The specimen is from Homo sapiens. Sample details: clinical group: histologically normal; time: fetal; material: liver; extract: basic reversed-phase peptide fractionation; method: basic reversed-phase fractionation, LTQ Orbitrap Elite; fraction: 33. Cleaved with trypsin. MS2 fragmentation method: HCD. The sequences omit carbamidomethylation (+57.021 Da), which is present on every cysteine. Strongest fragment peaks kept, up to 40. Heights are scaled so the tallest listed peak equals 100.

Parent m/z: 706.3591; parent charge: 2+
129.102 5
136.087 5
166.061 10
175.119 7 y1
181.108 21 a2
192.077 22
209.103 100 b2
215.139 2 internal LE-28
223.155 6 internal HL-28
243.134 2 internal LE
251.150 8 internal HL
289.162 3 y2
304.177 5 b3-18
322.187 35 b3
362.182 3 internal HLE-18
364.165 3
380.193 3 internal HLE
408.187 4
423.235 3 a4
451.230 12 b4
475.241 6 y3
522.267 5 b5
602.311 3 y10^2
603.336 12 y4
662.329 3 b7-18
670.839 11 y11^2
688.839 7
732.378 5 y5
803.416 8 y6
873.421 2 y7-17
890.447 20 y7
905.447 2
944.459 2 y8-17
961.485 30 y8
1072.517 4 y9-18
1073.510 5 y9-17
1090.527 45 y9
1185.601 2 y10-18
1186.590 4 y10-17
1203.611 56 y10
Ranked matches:
#1 AHLEASAEKWNR (high, 99%)
Theoretical neutral mass: 1410.7004 Da
Precursor error: +2.3 ppm
Share of listed intensity explained: 88%
Protein: Utrophin (UTRN, P46939)
Protein positions: 2552-2563
Neutral mass: 1410.704 Da
Order taken from the database: none